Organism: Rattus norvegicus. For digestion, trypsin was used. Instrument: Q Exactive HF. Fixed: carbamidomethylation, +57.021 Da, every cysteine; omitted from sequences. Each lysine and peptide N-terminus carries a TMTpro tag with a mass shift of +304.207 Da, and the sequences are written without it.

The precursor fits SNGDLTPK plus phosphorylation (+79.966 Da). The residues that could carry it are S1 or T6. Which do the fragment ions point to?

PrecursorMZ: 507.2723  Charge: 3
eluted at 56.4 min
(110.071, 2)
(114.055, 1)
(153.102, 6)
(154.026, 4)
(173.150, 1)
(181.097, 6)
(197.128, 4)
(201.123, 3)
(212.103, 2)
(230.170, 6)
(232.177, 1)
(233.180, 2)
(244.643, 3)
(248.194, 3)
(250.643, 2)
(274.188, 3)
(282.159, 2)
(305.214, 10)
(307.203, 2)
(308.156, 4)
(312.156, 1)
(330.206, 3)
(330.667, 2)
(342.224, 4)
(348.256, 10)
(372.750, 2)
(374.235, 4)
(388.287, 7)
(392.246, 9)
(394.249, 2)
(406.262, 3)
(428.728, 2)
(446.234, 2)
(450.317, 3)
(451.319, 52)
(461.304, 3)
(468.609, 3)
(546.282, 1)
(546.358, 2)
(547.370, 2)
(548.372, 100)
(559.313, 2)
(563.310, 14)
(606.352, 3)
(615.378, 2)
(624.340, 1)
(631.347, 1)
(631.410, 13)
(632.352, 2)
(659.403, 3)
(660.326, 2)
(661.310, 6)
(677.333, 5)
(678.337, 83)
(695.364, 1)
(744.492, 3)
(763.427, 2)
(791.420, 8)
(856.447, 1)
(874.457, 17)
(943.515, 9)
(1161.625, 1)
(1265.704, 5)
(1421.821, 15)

The position is T6, as in SNGDLT(+79.97)PK. Placement on T6 fits b1 at 392.246, b3 at 563.310 and b4 at 678.337; placement on S1 does not.

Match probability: 0.99
Annotated peaks: 305.214 intact tag, 372.750 y4-H3PO4 2+, 392.246 b1, 451.319 y1, 546.282 b3-NH3, 548.372 y2, 563.310 b3, 631.410 y3-H3PO4, 660.326 b4-H2O, 661.310 b4-NH3, 678.337 b4, 744.492 y4-H3PO4, 763.427 a5, 791.420 b5, 874.457 b6-H3PO4